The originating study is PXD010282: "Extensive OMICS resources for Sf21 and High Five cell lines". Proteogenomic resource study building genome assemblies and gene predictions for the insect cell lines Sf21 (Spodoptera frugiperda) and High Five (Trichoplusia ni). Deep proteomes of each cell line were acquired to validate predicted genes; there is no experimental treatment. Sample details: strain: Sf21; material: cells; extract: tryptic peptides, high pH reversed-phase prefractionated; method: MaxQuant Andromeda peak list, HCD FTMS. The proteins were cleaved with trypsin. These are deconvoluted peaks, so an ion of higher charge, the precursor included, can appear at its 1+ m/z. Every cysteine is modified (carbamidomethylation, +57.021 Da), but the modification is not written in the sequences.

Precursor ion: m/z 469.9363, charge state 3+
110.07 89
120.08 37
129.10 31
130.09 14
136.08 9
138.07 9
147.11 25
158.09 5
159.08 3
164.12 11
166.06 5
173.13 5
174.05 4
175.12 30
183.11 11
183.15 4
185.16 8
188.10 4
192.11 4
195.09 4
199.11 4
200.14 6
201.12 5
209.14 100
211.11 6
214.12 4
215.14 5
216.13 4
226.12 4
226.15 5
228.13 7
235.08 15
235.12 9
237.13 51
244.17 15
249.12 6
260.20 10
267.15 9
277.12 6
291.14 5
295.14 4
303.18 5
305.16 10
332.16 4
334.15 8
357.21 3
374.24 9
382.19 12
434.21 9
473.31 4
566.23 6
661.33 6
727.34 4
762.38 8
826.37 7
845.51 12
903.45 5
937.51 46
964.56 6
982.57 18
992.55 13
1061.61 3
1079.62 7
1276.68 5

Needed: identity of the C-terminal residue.
Residue: lysine (K).

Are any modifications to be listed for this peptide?
None to report.

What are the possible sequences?
LNTPHGTTLVNLK (near certain)

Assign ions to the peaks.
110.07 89 Imm-H
120.08 37 unassigned
129.10 31 y1-H2O+
130.09 14 y1-NH3+
136.08 9 unassigned
138.07 9 unassigned
147.11 25 y1+
158.09 5 unassigned
159.08 3 unassigned
164.12 11 unassigned
166.06 5 unassigned
173.13 5 unassigned
174.05 4 unassigned
175.12 30 unassigned
183.11 11 unassigned
183.15 4 unassigned
185.16 8 unassigned
188.10 4 unassigned
192.11 4 unassigned
195.09 4 unassigned
199.11 4 unassigned
200.14 6 a2+
201.12 5 unassigned
209.14 100 unassigned
211.11 6 b2-NH3+
214.12 4 unassigned
215.14 5 unassigned
216.13 4 unassigned
226.12 4 unassigned
226.15 5 unassigned
228.13 7 b2+
235.08 15 unassigned
235.12 9 unassigned
237.13 51 unassigned
244.17 15 unassigned
249.12 6 unassigned
260.20 10 y2+
267.15 9 unassigned
277.12 6 unassigned
291.14 5 unassigned
295.14 4 unassigned
303.18 5 unassigned
305.16 10 unassigned
332.16 4 unassigned
334.15 8 unassigned
357.21 3 y3-NH3+
374.24 9 y3+
382.19 12 unassigned
434.21 9 unassigned
473.31 4 y4+
566.23 6 unassigned
661.33 6 unassigned
727.34 4 unassigned
762.38 8 unassigned
826.37 7 unassigned
845.51 12 y8+
903.45 5 unassigned
937.51 46 unassigned
964.56 6 y9-H2O+
982.57 18 y9+
992.55 13 unassigned
1061.61 3 y10-H2O+
1079.62 7 y10+
1276.68 5 unassigned

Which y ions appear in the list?
y1, y2, y3, y4, y8, y9 and y10.

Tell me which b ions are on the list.
b2.

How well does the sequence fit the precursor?
Calculation gives m/z 469.9367, hence an error of -0.8 ppm.

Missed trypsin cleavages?
The peptide contains none.